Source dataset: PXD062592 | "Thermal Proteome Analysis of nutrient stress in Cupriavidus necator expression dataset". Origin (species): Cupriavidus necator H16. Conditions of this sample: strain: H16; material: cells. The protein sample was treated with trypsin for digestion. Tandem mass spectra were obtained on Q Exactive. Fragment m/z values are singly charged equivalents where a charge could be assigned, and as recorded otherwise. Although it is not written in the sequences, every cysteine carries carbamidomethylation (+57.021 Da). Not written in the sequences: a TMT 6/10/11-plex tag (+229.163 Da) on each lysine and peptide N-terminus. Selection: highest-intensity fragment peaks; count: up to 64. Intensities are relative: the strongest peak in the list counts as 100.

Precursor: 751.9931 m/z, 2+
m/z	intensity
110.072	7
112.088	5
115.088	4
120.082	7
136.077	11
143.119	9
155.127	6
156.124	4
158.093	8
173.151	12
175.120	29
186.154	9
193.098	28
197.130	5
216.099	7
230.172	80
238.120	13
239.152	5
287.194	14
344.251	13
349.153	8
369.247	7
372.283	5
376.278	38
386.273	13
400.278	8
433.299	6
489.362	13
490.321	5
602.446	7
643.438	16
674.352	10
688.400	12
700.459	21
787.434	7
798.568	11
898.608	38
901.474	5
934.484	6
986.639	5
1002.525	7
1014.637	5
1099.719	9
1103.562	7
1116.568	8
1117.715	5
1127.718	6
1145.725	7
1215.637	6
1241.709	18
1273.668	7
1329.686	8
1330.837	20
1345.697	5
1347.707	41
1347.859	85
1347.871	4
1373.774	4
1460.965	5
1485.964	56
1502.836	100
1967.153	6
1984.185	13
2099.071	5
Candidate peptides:
  RVGYPVIIK [0.90]
Mods: only the fixed ones; Molecular formula: C66[13C]8H125N15[15N]2O15; Calculated monoisotopic mass: 1501.9750 Da; Precursor mass error: -2.2 ppm; Matched intensity: 23%; Bonds covered: 5 of 8; Precursor neutral mass: 1501.972 Da; Residues whose order the peaks leave open: V2-Y4, P5-V6
Fragment matches: 112.088 [immonium R-NH3] | 136.077 [immonium Y] | 230.172 [cleaved tag] | 376.278 [y(1)] | 386.273 [b(1)] | 489.362 [y(2)] | 602.446 [y(3)] | 688.400 [b(4)-NH3] | 798.568 [y(5)] | 986.639 [a(7)] | 1014.637 [b(7)] | 1099.719 [a(8)] | 1117.715 [y(8)] | 1127.718 [b(8)]